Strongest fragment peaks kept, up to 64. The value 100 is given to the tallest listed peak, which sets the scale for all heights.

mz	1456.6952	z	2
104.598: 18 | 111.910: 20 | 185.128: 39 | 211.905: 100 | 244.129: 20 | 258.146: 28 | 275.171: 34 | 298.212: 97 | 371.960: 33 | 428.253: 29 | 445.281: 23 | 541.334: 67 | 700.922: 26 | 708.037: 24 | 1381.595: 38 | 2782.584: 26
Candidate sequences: {"LALVSGVFAESGQNASSTDEM[+15.9949]LEDAVQK": "60%"}
Precursor neutral mass: 2911.376 Da
Fragment annotation:
104.598: 18 [none] | 111.910: 20 [none] | 185.128: 39 [b_2+] | 211.905: 100 [none] | 244.129: 20 [int. VSG] | 258.146: 28 [y_2-NH3+] | 275.171: 34 [y_2+] | 298.212: 97 [b_3+] | 371.960: 33 [none] | 428.253: 29 [y_4-NH3+] | 445.281: 23 [y_4+] | 541.334: 67 [b_6+] | 700.922: 26 [none] | 708.037: 24 [none] | 1381.595: 38 [y_12+] | 2782.584: 26 [none]

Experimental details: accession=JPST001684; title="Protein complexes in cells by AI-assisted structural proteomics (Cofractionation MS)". Organism of origin: Bacillus subtilis subsp. subtilis str. 168. Recorded for this sample: strain: 168. Proteins were cut into peptides with trypsin. MS/MS acquired on Q Exactive.